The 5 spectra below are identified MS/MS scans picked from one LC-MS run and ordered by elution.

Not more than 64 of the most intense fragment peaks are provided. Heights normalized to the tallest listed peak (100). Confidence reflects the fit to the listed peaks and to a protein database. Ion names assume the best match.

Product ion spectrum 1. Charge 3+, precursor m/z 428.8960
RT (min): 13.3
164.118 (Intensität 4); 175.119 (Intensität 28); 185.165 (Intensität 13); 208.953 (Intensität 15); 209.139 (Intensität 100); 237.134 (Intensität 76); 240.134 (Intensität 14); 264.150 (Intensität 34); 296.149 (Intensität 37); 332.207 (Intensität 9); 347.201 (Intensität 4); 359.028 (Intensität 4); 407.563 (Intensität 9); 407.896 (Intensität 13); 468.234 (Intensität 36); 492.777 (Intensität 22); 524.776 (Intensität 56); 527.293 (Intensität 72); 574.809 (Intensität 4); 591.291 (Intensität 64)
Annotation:
209.139  a2
237.134  b2
527.293  y5-CH4SO
591.291  y5
524.776  y9^2
296.149  y5^2
468.234  y8^2
264.150  y5-CH4SO^2
175.119  y1
492.777  y9-CH4SO^2
407.896  p-CH4SO^3 isotope
332.207  b3-H2O
407.563  p-CH4SO^3
347.201  y3
Candidate peptides:
* HVISEKPM[Oxidation]ATR: 0.90
Elemental formula: C54H93N17O17S
Cleavages seen: 5 of 10
Order taken from the database: H1-V2, S4-K6, P7-M8, A9-T10

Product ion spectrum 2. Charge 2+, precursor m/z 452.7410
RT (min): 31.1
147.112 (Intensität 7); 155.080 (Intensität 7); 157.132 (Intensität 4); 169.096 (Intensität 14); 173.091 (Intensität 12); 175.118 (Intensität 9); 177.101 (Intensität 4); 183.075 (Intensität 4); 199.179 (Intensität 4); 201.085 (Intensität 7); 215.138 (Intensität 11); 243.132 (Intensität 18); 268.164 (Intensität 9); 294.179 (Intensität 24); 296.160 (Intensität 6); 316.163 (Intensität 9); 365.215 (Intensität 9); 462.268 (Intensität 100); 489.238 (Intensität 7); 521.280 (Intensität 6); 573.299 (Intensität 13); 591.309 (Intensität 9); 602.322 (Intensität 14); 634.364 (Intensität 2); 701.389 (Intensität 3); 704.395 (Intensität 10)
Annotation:
462.268  y4
294.179  y2
243.132  internal LE
169.096  internal PA
573.299  y5-H2O
173.091  a2
215.138  internal LE-CO
704.395  y6
591.309  y5
316.163  internal PAF
365.215  y3
147.112  y1
201.085  b2
296.160  y5^2
183.075  b2-H2O
Candidate peptides:
* EALEPAFK: 0.95
Elemental formula: C42H65N9O13
Cleavages seen: 6 of 7
Order taken from the database: E1-A2

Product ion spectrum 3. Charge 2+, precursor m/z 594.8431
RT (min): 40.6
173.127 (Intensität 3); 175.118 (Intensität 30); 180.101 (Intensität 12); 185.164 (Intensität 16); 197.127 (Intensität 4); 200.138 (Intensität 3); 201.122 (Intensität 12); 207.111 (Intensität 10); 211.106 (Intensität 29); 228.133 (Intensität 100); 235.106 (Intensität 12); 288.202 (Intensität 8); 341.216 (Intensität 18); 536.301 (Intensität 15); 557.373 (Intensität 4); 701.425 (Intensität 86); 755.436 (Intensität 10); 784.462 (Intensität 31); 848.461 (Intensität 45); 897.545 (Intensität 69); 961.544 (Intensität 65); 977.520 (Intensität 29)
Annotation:
228.133  b2
701.425  y7
897.545  y9-CH4SO
961.544  y9
848.461  y8
784.462  y8-CH4SO
175.118  y1
211.106  b2-NH3
341.216  b3
536.301  y10-H2O^2
288.202  y2
557.373  y5
200.138  a2
Candidate peptides:
* VQLM[Oxidation]GSGVILR: 0.95
Elemental formula: C51H93N15O15S
Cleavages seen: 6 of 10
Order taken from the database: V1-Q2, G5-S6, G7-I9

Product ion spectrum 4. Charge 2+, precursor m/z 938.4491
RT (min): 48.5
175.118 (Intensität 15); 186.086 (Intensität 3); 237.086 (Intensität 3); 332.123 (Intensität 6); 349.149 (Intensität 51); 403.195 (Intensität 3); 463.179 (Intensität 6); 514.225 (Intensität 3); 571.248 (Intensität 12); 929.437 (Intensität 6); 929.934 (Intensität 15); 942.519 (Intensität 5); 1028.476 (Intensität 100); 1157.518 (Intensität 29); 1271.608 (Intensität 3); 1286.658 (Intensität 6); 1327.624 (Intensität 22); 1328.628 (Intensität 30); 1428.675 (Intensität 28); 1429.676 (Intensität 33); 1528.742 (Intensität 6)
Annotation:
1028.476  y9
349.149  b3
1429.676  y13 isotope
1328.628  y12 isotope
1157.518  y10
1428.675  y13
1327.624  y12
175.118  y1
929.934  p-NH3^2
929.437  p-H2O^2
332.123  b3-NH3
186.086  b2
Candidate peptides:
* QGYVTGLEPGTSFSYNR: 0.90
Elemental formula: C83H122N22O28
Cleavages seen: 7 of 16
Order taken from the database: Q1-G2, G6-L7, P9-N16

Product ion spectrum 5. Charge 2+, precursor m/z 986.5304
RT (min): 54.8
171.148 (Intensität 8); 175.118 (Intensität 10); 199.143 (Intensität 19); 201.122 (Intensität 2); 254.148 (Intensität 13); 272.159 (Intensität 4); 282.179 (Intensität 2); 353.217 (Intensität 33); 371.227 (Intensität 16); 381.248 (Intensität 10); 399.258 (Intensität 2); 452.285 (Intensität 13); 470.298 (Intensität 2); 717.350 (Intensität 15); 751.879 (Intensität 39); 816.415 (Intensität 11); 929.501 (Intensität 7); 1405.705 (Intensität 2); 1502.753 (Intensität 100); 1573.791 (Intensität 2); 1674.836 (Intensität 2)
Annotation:
1502.753  y14
751.879  y14^2
199.143  b2
371.227  internal VVTA
717.350  y6
254.148  internal VTA-H2O
452.285  b5-H2O
816.415  y7
175.118  y1
381.248  b4-H2O
171.148  a2
929.501  y8
272.159  internal VTA
1405.705  y13
201.122  internal VT
1674.836  y16
399.258  b4
470.298  b5
1573.791  y15
Candidate peptides:
* VVVTAPGGTNFIVGEQVER: 0.99
Elemental formula: C87H142N24O28
Cleavages seen: 9 of 18
Order taken from the database: G7-F11, G14-E18

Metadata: The proteins had been digested by trypsin. Acquisition instrument: Q Exactive.